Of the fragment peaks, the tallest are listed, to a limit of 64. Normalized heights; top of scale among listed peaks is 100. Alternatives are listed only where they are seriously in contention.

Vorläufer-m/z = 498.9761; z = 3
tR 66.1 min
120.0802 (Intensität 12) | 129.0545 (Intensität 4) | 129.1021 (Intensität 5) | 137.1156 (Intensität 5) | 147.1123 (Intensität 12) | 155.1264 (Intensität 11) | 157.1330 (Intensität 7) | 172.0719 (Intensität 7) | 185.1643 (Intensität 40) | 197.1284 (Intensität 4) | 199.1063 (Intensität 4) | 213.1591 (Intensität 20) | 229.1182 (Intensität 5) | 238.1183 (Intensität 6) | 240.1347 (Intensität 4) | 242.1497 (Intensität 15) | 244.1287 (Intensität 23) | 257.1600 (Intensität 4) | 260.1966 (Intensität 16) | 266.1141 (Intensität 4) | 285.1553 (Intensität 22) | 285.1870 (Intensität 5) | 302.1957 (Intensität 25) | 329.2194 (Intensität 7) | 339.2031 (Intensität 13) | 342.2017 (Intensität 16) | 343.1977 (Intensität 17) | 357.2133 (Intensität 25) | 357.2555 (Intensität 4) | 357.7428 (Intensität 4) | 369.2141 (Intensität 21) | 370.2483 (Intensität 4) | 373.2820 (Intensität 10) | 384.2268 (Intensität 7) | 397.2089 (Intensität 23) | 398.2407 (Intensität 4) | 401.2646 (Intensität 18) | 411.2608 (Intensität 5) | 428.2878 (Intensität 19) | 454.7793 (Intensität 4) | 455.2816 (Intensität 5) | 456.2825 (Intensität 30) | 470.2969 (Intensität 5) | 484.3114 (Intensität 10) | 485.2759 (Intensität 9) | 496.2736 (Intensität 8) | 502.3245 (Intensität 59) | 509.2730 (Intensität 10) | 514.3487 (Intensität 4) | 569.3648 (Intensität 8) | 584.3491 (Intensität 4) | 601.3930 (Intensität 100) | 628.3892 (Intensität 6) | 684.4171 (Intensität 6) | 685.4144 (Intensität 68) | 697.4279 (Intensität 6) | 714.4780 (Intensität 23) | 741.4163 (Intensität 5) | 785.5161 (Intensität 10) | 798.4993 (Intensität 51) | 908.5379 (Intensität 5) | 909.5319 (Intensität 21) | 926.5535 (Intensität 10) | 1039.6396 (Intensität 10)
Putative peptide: VISGVLQLGNIVFK[+8.0142] [99%]
Theoretical neutral mass: 1493.9061 Da
Precursor mass error: +0.2 ppm
Explained intensity: 52%
Cleavages seen: 11 of 13
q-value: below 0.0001
Organism: Homo sapiens
Stretches of unproven order: V1-I2, S3-G4
Fragment ions:
| m/z | ion |
|---|---|
| 120.0802 | F immonium |
| 137.1156 | y1-H2O |
| 155.1264 | y1 |
| 172.0719 | internal GN |
| 185.1643 | a2 |
| 213.1591 | b2 |
| 242.1497 | internal LQ |
| 244.1287 | internal SGV |
| 285.1553 | internal LGN |
| 302.1957 | y2 |
| 329.2194 | a4 |
| 339.2031 | b4-H2O |
| 357.2133 | b4 |
| 384.2268 | internal GNIV |
| 398.2407 | internal GVLQ |
| 401.2646 | y3 |
| 428.2878 | a5 |
| 456.2825 | b5 |
| 514.3487 | y4 |
| 569.3648 | b6 |
| 628.3892 | y5 |
| 685.4144 | y6 |
| 697.4279 | b7 |
| 798.4993 | y7 |
| 909.5319 | y8-NH3 |
| 926.5535 | y8 |
| 1039.6396 | y9 |

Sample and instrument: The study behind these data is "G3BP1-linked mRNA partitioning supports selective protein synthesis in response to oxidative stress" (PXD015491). The material is from Homo sapiens. Conditions of this sample: strain: PC-3; material: cells; extract: streptavidin pull-down of APEX-biotinylated proteins; silac mix: light empty-vector APEX control and heavy APEX-G3BP1. Protein cleavage by trypsin. Instrument = Orbitrap Fusion Lumos; fragmentation = HCD.